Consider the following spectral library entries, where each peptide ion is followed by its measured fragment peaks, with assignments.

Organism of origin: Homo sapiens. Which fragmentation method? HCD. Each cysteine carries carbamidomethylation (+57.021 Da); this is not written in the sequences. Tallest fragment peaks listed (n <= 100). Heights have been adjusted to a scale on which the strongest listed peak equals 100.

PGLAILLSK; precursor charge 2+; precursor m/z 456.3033
127.0876(19) (a2),
129.1026(36) (y1-18),
130.0869(15) (y1-17),
147.1139(20) (y1),
155.0826(100) (b2),
158.6636(6),
159.4726(7),
160.8244(6),
171.1147(8) (int GL),
216.1352(17) (y2-18),
223.0981(8),
234.1462(61) (y2),
242.1514(21) (int GLA),
268.1672(38) (b3),
298.2132(12) (int LAI),
339.2049(59) (b4),
347.2303(35) (y3),
355.2375(16) (int GLAI),
440.3238(16),
452.2903(48) (b5),
460.3135(41) (y4),
468.3173(17),
537.3870(14),
553.6589(10),
565.3719(31) (b6),
644.4384(73) (y6),
757.5206(22) (y7),
777.4325(13),
802.0839(11),
814.5397(85) (y8)
Probability correct: 0.99

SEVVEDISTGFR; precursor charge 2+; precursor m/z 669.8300
110.0717(16),
110.0780(2),
120.0813(20) (immonium F),
126.0553(4),
129.0962(2),
129.1030(33),
130.0867(16),
136.0765(6),
147.1136(26),
153.8172(2),
154.0504(11),
155.0828(2),
161.5350(2),
171.0770(10),
171.1500(19) (int VV-28),
173.0940(3),
175.1199(11) (y1),
177.1031(2),
183.0775(3),
189.0878(35) (a2),
195.0882(3),
199.1448(6) (int VV),
201.0876(3),
201.1231(5) (int IS),
207.1141(2),
213.9933(2),
215.1398(6),
217.0829(100) (b2),
217.1037(5),
219.1027(3),
221.0857(3),
223.0829(2),
227.1384(2),
229.1181(10) (int EV),
242.1873(5),
243.1368(3),
260.1981(40),
270.1089(3),
279.1360(10),
284.0099(4),
294.1807(13),
298.1392(3) (b3-18),
316.1515(45) (b3),
332.0207(2),
341.0189(6),
343.0174(13),
344.1446(3) (int VED),
355.0711(15),
357.0681(3),
359.0298(13),
361.0275(25),
379.2114(9) (y3),
399.2242(3),
409.9545(4),
415.2197(4) (b4),
427.1838(3),
453.9767(3),
471.2091(3),
473.0582(3),
480.2576(13) (y4),
496.9953(3),
506.9891(3),
507.9750(4),
531.2740(3),
567.2940(36) (y5),
588.2234(5),
611.2595(3),
653.3311(3),
661.2966(3),
680.3751(46) (y6),
686.2944(4),
710.3528(12),
792.3145(3),
795.4042(29) (y7),
799.3310(4),
904.4382(14),
906.4463(4),
924.4464(58) (y8),
1023.5162(43) (y9),
1061.4143(16),
1079.4276(12),
1118.3870(3),
1122.5865(18) (y10)
Probability correct: 0.99